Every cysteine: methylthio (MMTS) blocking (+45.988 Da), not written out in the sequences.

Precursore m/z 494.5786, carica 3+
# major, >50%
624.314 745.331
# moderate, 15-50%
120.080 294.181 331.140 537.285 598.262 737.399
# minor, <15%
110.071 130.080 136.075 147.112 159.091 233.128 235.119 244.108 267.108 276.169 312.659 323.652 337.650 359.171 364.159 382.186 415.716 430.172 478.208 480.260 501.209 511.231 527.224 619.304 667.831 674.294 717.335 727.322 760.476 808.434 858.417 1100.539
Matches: {"FPHEYAISGWFK": "99%"}
Theoretical neutral mass: 1480.7139 Da | Error: +0.0 ppm | Backbone bonds with an ion: 11 of 11 | Measured neutral mass: 1480.714 Da | Order not fixed by the main ion series: none
Annotated peaks:
624.31,y5
745.33,b6
294.18,y2
120.08,imm(F)
537.29,y4
331.14,int(SGW)
598.26,int(PHEYA)
737.40,y6
501.21,int(HEYA)
717.34,a6
674.29,b5
159.09,imm(W)
480.26,y3
235.12,int(PH)
511.23,b4
136.08,imm(Y)
364.16,b6-H2O++
267.11,int(HE)
430.17,int(HEY)
667.83,y11++
527.22,int(PHEY)
619.30,y10++
147.11,y1
312.66,y5++
382.19,b3
244.11,int(GW)
858.42,b7
808.43,y7
478.21,int(SGWF)
110.07,imm(H)
337.65,b5++
276.17,y2-H2O
1100.54,y9
727.32,b6-H2O

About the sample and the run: Digestion protease: trypsin. Data acquired on LTQ Orbitrap Elite.